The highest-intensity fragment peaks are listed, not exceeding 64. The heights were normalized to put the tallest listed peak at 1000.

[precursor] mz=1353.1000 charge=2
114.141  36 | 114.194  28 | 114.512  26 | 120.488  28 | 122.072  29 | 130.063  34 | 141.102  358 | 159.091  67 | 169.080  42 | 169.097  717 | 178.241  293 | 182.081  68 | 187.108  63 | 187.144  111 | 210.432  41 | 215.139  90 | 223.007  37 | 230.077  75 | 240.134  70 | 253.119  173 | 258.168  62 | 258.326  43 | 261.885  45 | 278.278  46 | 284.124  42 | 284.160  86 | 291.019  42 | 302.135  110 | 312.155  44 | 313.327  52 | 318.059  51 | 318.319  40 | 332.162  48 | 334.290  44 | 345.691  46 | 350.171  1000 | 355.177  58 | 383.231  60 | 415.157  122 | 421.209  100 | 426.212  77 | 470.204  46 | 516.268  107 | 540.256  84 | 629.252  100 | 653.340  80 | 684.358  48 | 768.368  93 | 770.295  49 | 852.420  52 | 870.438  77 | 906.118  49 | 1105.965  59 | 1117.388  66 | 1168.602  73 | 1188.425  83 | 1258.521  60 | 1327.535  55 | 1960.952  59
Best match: TLSVDPAWANLADDEEDVNDNAPAY (90%)
Chemical formula: C116H169N29O46 | Monoisotopic mass: 2704.1776 Da | Mass error: +2.9 ppm | Intensity explained: 49% | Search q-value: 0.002 | From protein: Pyruvate:ferredoxin (Flavodoxin) oxidoreductase (nifJ, A0AAJ3RQU8) | Protein positions: 614-638 | Organism: Prevotella intermedia | Neutral mass: 2704.185 Da | Specificity: one end was not made by the enzyme | Stretches of unproven order: T1-L2, S3-D5, P6-A7, A9-L11, A12-N21
Peaks accounted for:
  182.081 y1
  253.119 y2
  350.171 y3
  421.209 y4
  215.139 b2
  516.268 b5
  684.358 b7
  870.438 b8
  1168.602 b11
  332.162 y3-H2O
  284.160 b3-H2O
  383.231 b4-H2O
  852.420 b8-H2O
  187.144 a2
  240.134 int(APA)
  284.124 int(DPA)
  302.135 int(SVD)
  312.155 int(VDP)
  355.177 int(PAW)
  415.157 int(NDNA)
  426.212 int(PAWA)
  470.204 int(DPAW)
  540.256 int(PAWAN)
  653.340 int(PAWANL)
  159.091 immonium W

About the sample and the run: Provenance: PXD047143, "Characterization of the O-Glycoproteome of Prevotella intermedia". Biological source: Prevotella intermedia ATCC 25611 = DSM 20706. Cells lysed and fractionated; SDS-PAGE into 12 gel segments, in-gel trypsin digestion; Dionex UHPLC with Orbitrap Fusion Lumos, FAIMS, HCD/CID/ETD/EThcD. The sample: strain: ATCC 25611. Protease used: trypsin. Instrument used: Orbitrap Fusion Lumos. Fragmentation used: HCD.